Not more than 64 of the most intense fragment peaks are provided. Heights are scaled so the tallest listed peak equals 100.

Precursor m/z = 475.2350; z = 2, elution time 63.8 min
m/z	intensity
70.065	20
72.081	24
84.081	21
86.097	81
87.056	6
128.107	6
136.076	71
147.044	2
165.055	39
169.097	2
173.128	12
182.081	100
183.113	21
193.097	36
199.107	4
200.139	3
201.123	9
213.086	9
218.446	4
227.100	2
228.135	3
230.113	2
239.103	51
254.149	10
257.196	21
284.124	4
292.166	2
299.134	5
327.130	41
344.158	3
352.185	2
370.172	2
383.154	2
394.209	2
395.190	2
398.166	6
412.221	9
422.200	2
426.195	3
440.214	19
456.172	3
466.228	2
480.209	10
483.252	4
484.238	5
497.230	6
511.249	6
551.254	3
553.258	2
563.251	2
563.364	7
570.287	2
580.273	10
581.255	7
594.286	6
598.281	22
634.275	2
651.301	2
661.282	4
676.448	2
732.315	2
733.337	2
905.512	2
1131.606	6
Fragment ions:
- imm. P, 70.065
- imm. V, 72.081
- imm. L/I, 86.097
- imm. N, 87.056
- imm. Y, 136.076
- int(AP), 169.097
- a2, 173.128
- y1, 182.081
- b2-H2O, 183.113
- int(NL-CO), 200.139
- b2, 201.123
- int(PD), 213.086
- int(NL), 228.135
- y2, 239.103
- b3-H2O, 254.149
- int(APD), 284.124
- int(PDN), 327.130
- y3, 352.185
- int(APDN), 398.166
- int(PDNL), 440.214
- y4, 466.228
- b5, 484.238
- int(PDNLG), 497.230
- y5-H2O, 563.251
- a6, 570.287
- b6-H2O, 580.273
- y5, 581.255
- b6, 598.281
- y6-NH3, 661.282
- y7-NH3, 732.315
Peptide call: VTAPDNLGY 99%
Mods: none | Elemental formula: C42H64N10O15 | Theoretical neutral mass: 948.4553 Da | Share of listed intensity explained: 71% | Bonds covered: 6 of 8 | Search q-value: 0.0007 | Protein: 5,6-dihydroxyindole-2-carboxylic acid oxidase (TYRP1, P17643) | Observed mass: 948.455 Da
Probable co-eluting peptide: KYPENDLFRKL [z=3] - b2 292.166, y4 563.364, y5 676.448, y7 905.512, y9 1131.606

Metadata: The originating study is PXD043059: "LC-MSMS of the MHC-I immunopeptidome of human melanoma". The analysed material came from Homo sapiens. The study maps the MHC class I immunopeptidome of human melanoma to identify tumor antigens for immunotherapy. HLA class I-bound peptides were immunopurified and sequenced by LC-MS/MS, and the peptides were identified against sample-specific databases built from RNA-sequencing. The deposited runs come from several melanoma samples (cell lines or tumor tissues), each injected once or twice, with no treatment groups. Experimental condition: extract: MHC class I immunoprecipitated peptides. Protease digestion: not performed. Acquired on orbitrap.